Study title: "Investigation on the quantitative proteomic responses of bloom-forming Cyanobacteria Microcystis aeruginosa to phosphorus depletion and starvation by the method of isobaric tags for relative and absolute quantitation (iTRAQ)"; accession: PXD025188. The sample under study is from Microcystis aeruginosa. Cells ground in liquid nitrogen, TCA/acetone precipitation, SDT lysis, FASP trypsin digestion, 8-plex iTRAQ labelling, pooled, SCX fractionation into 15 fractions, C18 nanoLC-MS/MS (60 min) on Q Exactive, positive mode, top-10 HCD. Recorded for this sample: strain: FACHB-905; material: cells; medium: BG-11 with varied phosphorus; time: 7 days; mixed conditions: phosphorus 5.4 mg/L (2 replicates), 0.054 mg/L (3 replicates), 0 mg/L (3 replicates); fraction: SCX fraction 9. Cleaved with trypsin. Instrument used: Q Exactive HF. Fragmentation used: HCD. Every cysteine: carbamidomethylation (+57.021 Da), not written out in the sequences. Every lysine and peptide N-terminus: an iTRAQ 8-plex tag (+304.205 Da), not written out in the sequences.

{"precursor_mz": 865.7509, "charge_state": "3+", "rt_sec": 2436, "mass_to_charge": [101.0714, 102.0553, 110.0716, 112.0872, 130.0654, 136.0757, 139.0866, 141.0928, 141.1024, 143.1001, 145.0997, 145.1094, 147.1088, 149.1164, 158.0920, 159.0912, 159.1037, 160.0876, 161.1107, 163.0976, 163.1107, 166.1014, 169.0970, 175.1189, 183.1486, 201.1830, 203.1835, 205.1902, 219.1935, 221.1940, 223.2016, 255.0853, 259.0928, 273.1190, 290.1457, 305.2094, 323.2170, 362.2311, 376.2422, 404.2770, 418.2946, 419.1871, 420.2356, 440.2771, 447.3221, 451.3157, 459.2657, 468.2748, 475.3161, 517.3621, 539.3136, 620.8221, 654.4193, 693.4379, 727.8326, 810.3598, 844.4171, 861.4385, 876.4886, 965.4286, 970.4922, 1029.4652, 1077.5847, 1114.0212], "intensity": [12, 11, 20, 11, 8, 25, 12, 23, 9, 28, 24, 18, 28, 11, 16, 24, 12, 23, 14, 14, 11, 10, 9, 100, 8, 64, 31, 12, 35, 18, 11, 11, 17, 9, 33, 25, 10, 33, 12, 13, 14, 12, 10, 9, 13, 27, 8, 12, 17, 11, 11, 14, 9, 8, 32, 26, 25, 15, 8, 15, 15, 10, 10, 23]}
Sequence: GITM(ox)GFVDLMREDYVEEDR
Probability: 85%
Molecular formula: C104[13C]7H175N28[15N]O38S2
Calculated mass: 2594.2299 Da
Mass error: +0.4 ppm
Explained intensity: 34%
Bond coverage: 7 of 18
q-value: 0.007
Protein: Ribulose bisphosphate carboxylase large chain (cbbL, B0JVL8)
Order taken from the database: T3-D8, L9-D13, Y14-E16
Peak identities:
m/z 175.1189: y1
m/z 290.1457: y2
m/z 419.1871: y3
m/z 810.3598: y6
m/z 727.8326: y11^2
m/z 362.2311: b1
m/z 475.3161: b2
m/z 158.0920: y1-NH3
m/z 273.1190: y2-NH3
m/z 1077.5847: b8-CH4SO
m/z 447.3221: a2
m/z 844.4171: precursor-CH4SO^3
m/z 102.0553: imm. E
m/z 112.0872: imm. R-NH3
m/z 136.0757: imm. Y
m/z 305.2094: whole tag